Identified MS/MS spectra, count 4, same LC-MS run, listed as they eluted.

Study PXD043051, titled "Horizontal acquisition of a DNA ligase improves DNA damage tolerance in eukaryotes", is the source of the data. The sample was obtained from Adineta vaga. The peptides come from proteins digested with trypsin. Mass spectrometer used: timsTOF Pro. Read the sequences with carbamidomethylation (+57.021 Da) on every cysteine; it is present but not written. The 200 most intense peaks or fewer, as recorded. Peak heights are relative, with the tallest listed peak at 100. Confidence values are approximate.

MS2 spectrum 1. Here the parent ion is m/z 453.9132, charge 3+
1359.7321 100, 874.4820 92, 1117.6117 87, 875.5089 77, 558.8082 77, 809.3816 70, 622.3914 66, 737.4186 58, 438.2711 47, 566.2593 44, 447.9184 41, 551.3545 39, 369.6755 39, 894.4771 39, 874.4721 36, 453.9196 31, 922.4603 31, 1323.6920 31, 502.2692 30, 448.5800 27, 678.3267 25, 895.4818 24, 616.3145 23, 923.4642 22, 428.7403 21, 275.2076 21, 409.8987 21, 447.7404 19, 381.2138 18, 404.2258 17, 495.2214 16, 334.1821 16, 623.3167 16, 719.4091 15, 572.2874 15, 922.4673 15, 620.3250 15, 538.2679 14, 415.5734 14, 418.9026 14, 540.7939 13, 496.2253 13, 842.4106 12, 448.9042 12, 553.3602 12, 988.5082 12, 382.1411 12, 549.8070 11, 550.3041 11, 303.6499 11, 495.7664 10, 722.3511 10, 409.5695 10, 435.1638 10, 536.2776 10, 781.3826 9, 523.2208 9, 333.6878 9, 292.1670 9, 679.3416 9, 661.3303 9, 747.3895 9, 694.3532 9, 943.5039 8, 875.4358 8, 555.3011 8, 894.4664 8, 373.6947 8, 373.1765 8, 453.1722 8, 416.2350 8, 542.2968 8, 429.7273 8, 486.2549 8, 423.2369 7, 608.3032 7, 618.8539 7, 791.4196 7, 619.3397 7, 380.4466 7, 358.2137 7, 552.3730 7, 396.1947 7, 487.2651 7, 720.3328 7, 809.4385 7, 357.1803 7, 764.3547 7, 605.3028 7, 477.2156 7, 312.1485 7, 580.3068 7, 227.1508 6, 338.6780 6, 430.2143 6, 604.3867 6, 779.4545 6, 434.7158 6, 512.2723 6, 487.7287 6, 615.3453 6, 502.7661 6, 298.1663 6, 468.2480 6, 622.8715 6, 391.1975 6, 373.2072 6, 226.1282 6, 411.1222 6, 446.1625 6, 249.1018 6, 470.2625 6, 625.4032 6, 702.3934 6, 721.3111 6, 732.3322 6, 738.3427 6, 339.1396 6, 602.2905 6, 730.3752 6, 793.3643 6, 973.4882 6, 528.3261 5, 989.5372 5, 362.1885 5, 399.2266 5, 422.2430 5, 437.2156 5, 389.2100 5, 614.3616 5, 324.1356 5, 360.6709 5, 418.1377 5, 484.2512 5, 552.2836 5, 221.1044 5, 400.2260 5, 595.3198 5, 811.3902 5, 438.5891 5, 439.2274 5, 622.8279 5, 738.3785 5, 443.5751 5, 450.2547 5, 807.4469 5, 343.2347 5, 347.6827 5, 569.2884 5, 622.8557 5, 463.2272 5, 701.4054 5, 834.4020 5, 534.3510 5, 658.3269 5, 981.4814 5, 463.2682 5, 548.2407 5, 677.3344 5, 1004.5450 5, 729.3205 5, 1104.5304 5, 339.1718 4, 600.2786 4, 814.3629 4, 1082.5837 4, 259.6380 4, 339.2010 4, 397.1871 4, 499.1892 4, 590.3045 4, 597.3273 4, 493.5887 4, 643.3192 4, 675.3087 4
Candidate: DKLEHDAIYKK
Posterior probability: 0.99
Assignments:
mz,ion
275.2076,y2
303.6499,b5-NH3++
339.2010,b3-H2O
360.6709,b6-H2O++
369.6755,b6++
396.1947,b7-H2O++
415.5734,y10+++
428.7403,y7-H2O++
437.2156,internal-HDAI
438.2711,y3
447.9184,precursor-H2O+++
453.1722,internal-EHDA
468.2480,b4-H2O
486.2549,b4
495.2214,internal-LEHD
502.2692,y8++
502.7661,y8++ isotope
549.8070,y9-H2O++
550.3041,y9-H2O++ isotope
551.3545,y4
558.8082,y9++
595.3198,a5
605.3028,b5-H2O
622.3914,y5
622.8557,y10++
623.3167,b5
719.4091,y6-H2O
720.3328,b6-H2O
721.3111,b6-NH3
737.4186,y6
738.3427,b6
781.3826,a7
809.3816,b7
874.4820,y7
894.4664,a8
922.4603,b8
923.4642,b8 isotope
1359.7321,precursor

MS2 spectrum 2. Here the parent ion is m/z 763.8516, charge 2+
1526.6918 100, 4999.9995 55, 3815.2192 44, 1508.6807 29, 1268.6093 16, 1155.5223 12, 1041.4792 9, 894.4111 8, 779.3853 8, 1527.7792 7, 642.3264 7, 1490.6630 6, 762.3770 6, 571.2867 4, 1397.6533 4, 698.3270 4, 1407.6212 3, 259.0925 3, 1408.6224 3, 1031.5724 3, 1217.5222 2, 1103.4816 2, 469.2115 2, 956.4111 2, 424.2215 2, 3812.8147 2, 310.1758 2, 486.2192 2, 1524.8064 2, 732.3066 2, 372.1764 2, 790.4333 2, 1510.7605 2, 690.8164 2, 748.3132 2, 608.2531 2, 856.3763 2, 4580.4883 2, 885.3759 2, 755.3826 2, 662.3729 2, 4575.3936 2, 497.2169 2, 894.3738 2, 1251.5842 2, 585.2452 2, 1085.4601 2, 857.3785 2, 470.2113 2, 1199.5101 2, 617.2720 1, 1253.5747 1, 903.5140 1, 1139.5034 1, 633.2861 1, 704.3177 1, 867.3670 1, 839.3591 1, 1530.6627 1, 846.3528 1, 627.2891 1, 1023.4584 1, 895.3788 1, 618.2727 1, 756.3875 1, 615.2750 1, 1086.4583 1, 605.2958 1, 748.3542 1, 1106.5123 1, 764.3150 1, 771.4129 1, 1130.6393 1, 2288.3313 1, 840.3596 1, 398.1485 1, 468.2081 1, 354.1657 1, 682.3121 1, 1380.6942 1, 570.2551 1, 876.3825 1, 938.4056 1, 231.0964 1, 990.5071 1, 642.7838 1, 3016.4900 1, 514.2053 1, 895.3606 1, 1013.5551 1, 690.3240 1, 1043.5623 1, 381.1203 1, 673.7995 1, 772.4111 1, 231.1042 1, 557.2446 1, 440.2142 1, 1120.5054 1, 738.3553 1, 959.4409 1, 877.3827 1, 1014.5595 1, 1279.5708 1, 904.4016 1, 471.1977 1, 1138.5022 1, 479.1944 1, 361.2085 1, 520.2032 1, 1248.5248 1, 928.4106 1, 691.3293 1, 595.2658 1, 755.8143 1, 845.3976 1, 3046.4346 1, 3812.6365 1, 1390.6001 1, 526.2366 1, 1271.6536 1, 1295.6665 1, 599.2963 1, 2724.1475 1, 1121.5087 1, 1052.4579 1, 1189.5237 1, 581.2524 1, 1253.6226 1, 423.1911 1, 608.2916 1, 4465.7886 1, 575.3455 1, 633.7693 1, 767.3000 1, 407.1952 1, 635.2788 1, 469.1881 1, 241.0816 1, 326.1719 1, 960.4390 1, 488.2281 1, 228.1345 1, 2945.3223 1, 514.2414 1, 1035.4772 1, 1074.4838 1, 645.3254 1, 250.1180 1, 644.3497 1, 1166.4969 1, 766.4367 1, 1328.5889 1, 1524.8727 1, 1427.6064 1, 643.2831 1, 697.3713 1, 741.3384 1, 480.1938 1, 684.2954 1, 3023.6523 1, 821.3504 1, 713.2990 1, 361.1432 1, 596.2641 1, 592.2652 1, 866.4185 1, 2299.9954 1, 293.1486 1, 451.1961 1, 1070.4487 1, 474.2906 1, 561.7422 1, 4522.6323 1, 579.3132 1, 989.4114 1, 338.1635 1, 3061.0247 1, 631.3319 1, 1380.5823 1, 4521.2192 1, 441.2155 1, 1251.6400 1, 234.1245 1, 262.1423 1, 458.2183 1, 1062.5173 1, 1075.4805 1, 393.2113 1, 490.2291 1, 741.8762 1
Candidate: EELNFDHAFNYK
Posterior probability: 0.99
Assignments:
mz,ion
231.0964,a2
241.0816,b2-H2O
259.0925,b2
293.1486,y2-NH3
310.1758,y2
354.1657,b3-H2O
372.1764,b3
407.1952,y3-NH3
424.2215,y3
468.2081,b4-H2O
469.1881,b4-NH3
470.2113,internal-HAFN
471.1977,internal-FDHA
486.2192,b4
490.2291,internal-LNFD
514.2053,internal-NFDH
571.2867,y4
605.2958,a5
615.2750,b5-H2O
633.2861,b5
642.3264,y5
690.3240,y11-H2O++
690.8164,y11-NH3++
748.3132,b6
779.3853,y6
857.3785,a7
867.3670,b7-H2O
885.3759,b7
894.4111,y7
928.4106,a8
938.4056,b8-H2O
956.4111,b8
1023.4584,y8-H2O
1041.4792,y8
1075.4805,a9
1085.4601,b9-H2O
1086.4583,b9-H2O isotope
1103.4816,b9
1138.5022,y9-NH3
1155.5223,y9
1189.5237,a10
1199.5101,b10-H2O
1217.5222,b10
1251.5842,y10-NH3
1268.6093,y10
1380.5823,b11
1397.6533,y11
1526.6918,precursor

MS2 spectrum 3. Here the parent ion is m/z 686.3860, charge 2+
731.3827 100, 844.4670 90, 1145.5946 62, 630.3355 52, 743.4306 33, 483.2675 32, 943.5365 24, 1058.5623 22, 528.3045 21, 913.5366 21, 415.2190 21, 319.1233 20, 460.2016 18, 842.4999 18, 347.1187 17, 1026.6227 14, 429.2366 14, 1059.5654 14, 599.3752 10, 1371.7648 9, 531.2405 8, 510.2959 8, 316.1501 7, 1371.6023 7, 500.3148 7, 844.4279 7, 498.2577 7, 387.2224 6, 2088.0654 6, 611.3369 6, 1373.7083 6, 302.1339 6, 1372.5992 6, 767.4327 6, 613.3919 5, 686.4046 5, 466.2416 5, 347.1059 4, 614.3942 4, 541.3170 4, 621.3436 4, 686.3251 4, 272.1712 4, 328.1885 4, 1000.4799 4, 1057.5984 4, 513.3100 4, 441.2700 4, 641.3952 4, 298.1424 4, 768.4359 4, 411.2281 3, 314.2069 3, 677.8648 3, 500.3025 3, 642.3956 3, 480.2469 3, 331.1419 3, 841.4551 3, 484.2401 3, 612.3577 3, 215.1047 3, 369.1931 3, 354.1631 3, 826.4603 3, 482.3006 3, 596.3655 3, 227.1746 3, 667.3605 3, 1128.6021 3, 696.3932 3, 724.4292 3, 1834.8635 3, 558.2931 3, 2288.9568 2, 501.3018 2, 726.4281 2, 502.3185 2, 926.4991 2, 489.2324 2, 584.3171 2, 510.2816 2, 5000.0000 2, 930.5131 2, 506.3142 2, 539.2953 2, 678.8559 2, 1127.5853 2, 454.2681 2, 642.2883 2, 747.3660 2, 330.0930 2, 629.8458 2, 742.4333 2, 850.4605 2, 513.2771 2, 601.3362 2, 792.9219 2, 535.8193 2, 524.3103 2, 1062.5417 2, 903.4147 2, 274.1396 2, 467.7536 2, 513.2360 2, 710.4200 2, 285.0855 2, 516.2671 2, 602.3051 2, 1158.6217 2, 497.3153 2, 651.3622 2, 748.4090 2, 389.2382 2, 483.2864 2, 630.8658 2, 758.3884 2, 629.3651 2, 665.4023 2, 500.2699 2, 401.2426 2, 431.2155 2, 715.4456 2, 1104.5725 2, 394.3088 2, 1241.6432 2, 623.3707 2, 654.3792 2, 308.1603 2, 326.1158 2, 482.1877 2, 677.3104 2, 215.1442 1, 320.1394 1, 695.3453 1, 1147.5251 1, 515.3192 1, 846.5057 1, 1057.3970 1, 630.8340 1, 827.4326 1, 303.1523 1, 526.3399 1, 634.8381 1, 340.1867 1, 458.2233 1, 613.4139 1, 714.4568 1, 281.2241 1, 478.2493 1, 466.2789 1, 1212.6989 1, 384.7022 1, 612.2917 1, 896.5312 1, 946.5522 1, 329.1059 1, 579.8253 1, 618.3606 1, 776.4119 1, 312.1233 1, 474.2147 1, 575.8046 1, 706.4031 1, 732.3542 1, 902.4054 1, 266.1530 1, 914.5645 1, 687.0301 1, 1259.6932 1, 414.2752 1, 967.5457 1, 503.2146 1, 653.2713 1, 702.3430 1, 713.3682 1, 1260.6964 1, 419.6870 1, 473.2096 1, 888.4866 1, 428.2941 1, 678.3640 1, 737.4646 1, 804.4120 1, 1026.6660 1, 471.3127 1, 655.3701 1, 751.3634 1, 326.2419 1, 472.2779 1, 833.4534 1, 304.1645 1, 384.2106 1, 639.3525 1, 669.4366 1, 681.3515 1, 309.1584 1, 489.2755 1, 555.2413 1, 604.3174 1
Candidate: LLSDVLTFPNPR
Posterior probability: 0.99
Assignments:
mz,ion
215.1047,internal-DV
227.1746,b2
272.1712,y2
302.1339,internal-SDV
309.1584,internal-PNP
314.2069,b3
316.1501,internal-LSD
328.1885,internal-DVL
401.2426,a4
411.2281,b4-H2O
415.2190,internal-LSDV
429.2366,b4
466.2416,y4-NH3
483.2675,y4
510.2959,b5-H2O
528.3045,b5
623.3707,b6-H2O
629.8458,y11++
630.3355,y5
677.8648,precursor-NH3++
678.3640,precursor-NH3++ isotope
713.3682,y6-H2O
724.4292,b7-H2O
731.3827,y6
742.4333,b7
826.4603,y7-H2O
827.4326,y7-NH3
844.4670,y7
943.5365,y8
1058.5623,y9
1059.5654,y9 isotope
1127.5853,y10-H2O
1145.5946,y10
1241.6432,y11-NH3
1371.7648,precursor

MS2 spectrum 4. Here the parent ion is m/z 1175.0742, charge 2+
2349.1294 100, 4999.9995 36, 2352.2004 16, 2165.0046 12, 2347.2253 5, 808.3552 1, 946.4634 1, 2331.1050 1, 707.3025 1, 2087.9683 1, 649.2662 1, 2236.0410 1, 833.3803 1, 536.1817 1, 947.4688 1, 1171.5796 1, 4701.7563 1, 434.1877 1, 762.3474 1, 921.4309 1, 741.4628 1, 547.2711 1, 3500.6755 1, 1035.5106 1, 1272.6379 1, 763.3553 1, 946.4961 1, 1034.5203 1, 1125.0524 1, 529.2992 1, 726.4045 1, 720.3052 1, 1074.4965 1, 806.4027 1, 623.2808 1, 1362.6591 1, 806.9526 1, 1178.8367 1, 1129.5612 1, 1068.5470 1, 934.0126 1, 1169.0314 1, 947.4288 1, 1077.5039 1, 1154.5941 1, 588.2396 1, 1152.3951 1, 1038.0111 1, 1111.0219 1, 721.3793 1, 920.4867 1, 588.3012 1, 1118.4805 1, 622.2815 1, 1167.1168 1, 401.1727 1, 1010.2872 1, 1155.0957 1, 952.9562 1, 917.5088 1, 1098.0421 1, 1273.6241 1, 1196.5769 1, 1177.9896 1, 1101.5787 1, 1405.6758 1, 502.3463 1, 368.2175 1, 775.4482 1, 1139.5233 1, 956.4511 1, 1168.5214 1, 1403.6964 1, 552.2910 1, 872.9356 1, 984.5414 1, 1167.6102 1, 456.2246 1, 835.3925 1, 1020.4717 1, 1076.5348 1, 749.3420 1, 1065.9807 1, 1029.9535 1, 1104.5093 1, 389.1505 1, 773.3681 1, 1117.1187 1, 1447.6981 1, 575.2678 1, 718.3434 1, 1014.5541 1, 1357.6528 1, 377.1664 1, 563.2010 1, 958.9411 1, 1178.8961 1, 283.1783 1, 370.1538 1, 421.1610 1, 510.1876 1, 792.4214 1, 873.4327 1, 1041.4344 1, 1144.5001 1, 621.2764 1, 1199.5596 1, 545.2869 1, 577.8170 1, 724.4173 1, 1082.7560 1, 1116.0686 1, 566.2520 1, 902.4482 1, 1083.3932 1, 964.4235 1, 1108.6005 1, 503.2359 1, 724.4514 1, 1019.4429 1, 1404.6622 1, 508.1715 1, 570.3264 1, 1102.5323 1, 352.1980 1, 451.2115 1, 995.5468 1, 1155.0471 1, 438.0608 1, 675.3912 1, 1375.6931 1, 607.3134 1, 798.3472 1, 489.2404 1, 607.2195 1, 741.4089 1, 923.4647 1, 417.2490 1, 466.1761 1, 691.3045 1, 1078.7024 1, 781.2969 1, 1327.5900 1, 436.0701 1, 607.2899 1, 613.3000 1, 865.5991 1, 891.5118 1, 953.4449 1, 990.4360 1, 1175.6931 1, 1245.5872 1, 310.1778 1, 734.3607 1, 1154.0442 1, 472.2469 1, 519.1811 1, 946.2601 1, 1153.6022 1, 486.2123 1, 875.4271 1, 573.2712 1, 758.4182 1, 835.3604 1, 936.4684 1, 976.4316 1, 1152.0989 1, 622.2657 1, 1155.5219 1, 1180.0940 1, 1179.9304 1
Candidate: LAPYCDLIMTHLLTCLGDDK
Posterior probability: 0.90
Assignments:
mz,ion
377.1664,y3
434.1877,y4
547.2711,y5
707.3025,y6
720.3052,b6
806.4027,y14-H2O++
808.3552,y7
833.3803,b7
872.9356,y15++
873.4327,y15++ isotope
921.4309,y8
946.4634,b8
947.4688,b8 isotope
952.9562,y16++
1034.5203,y9
1035.5106,b18-H2O++
1074.4965,y18-NH3++
1077.5039,b9
1171.5796,y10
1272.6379,y11
2087.9683,b18
2165.0046,y18
2236.0410,y19
2349.1294,precursor